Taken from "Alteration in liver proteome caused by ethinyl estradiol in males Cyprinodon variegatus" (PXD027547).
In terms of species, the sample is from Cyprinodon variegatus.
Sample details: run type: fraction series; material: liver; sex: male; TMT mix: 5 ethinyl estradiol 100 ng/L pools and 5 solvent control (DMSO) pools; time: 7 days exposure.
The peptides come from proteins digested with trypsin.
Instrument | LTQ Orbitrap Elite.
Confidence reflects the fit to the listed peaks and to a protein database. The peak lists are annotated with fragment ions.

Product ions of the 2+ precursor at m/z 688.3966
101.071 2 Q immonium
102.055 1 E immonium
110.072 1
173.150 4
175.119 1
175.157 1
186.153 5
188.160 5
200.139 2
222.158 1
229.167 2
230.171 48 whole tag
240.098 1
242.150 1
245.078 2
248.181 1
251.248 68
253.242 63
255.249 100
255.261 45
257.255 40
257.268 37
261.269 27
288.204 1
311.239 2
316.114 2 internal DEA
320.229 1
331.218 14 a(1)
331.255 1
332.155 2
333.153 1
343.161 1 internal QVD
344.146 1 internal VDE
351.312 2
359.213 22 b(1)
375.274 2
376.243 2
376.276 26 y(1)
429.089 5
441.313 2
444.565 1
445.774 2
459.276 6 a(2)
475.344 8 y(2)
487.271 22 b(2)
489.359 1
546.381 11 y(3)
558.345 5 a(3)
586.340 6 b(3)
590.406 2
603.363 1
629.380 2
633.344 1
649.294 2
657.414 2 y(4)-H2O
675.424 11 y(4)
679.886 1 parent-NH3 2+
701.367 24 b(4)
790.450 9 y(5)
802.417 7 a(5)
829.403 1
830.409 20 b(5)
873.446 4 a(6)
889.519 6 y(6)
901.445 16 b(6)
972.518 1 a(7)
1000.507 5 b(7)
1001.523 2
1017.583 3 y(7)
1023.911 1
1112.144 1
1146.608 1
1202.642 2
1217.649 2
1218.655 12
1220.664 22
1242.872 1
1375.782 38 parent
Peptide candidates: {"(+229.16)-EQVDEAVK(+229.16)": 0.99}
Error: +1.9 ppm
Share of listed intensity explained: 40%
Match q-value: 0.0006
Protein match: Bifunctional glutamate/proline--tRNA ligase (A0A3Q2GC26)
Observed mass: 1374.779 Da
Order not fixed by the main ion series: none